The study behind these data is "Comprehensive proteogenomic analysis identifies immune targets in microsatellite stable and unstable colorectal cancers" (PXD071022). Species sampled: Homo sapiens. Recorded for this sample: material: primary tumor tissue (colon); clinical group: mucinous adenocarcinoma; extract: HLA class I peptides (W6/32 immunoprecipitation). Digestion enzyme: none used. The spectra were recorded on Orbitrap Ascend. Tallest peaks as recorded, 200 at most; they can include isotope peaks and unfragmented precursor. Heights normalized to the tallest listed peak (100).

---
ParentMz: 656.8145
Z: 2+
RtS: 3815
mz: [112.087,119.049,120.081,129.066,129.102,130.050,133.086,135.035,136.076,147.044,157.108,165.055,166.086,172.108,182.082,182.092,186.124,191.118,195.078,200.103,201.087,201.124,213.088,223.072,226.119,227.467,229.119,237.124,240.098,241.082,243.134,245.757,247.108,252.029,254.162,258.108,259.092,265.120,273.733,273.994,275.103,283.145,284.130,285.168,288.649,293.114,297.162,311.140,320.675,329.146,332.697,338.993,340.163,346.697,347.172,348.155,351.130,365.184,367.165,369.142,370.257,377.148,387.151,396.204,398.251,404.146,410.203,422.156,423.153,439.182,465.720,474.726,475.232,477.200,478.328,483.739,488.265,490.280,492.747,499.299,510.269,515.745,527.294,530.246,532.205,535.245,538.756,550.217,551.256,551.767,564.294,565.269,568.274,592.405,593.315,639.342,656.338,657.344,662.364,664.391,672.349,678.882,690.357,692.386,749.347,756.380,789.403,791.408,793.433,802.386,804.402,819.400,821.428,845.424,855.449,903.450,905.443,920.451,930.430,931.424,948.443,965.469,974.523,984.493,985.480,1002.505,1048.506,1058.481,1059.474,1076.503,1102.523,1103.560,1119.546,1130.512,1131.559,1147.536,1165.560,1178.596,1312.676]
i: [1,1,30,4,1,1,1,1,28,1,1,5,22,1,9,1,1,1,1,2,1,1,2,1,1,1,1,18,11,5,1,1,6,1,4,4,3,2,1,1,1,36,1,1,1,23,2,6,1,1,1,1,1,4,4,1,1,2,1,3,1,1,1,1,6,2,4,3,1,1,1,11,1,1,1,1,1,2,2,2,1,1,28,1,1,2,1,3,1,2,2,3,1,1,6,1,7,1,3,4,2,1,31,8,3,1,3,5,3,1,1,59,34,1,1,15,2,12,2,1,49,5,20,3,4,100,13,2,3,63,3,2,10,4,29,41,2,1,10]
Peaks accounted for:
y1 +F: 166.086
y2 +A: 237.124
y3 +Q: 365.184
b2 +RQ: 285.168
b3 +L: 398.251
b4 +E: 527.294
b5 +Y: 690.357
b6 +E: 819.400
b6(2+): 410.203
b7 +E: 948.443
b7(2+): 474.726
b8 +Q: 1076.503
b8(2+): 538.756
b9 +A: 1147.536
y3-H2O: 347.172
y3-NH3: 348.155
y4-NH3: 477.200
b4-NH3: 510.269
b5-H2O: 672.349
b7-H2O: 930.430
b7-H2O(2+): 465.720
b8-NH3: 1059.474
b8-NH3(2+): 530.246
b9-NH3: 1130.512
b9-H2O(2+): 565.269
a3: 370.257
a4: 499.299
a5: 662.364
a6: 791.408
a7: 920.451
a8: 1048.506
a9: 1119.546
int(QA-CO): 172.108
int(QA): 200.103
int(EQ-H2O): 240.098
int(EE-H2O): 241.082
int(LE): 243.134
int(EQ): 258.108
int(EE): 259.092
int(EY-CO): 265.120
int(EY-H2O): 275.103
int(EY): 293.114
int(EQA): 329.146
int(EEQ-H2O): 369.142
int(EEQ): 387.151
int(EYE-H2O): 404.146
int(EYE): 422.156
int(YEEQ): 550.217
immonium R-NH3: 112.087
immonium F: 120.081
immonium Y: 136.076
b7(2+) iso1: 475.232
Interpretation: RQLEYEEQAF (confidence 0.99)
Mods: none
Calculated monoisotopic mass: 1311.6095 Da
Error: +3.7 ppm
Matched intensity: 57%
Source protein: Endothelial PAS domain-containing protein 1 (EPAS1, Q99814)
Neutral mass: 1311.614 Da
Likely interfering peptide: FYPRPQNVEY (2+, m/z 656.82): y1 182.082, b2 311.140, b4 564.294, y6 749.347, b6 789.403, b7 903.450, y7 905.443, y8 1002.505, b9 1131.559, y9 1165.560